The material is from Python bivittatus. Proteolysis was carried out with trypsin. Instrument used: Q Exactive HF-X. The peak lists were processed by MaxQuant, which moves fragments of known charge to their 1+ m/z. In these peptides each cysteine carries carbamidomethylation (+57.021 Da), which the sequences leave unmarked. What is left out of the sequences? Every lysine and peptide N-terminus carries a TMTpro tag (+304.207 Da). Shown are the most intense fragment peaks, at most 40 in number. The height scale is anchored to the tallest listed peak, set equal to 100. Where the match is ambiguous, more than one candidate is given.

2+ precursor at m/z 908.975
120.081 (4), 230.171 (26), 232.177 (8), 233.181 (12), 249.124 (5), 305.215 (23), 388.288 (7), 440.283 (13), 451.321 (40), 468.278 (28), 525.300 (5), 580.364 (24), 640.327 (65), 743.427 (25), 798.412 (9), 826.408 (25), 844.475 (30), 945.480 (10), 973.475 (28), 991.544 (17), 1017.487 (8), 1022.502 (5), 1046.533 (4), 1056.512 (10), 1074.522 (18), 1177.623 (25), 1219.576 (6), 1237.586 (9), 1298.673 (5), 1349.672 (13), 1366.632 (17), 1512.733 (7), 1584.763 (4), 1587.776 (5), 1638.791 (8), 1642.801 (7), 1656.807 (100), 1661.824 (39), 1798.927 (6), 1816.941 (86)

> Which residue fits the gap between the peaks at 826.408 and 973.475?
The residue matching the gap of 147.067 is phenylalanine (F), residue mass 147.068.

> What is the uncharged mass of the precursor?
Neutral mass = 2 × (m/z − 1.00728) = 1815.935 Da.

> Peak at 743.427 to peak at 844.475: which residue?
The distance between the peaks is 101.048, which fits the residue mass of threonine (T), 101.048.

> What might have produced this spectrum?
YGDWFTYEK (very high, 99%)

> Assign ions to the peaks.
451.321: y(1), 580.364: y(2), 743.427: y(3), 844.475: y(4), 991.544: y(5), 1177.623: y(6), 1349.672: y(8), 468.278: b(1), 525.300: b(2), 640.327: b(3), 826.408: b(4), 973.475: b(5), 1074.522: b(6), 1237.586: b(7), 1366.632: b(8), 1056.512: b(6)-H2O, 1219.576: b(7)-H2O, 440.283: a(1), 798.412: a(4), 945.480: a(5), 1046.533: a(6), 1816.941: p, 249.124: internal FT, 120.081: immonium F, 305.215: whole tag

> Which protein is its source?
Phospholipase B-like (PLBD2, A0A9F2WDV1), residues 359 to 367.

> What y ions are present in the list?
y1, y2, y3, y4, y5, y6 and y8.

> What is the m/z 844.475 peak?
m/z 844.475: y(4), the last 4 residues (TYEK), charge 1+.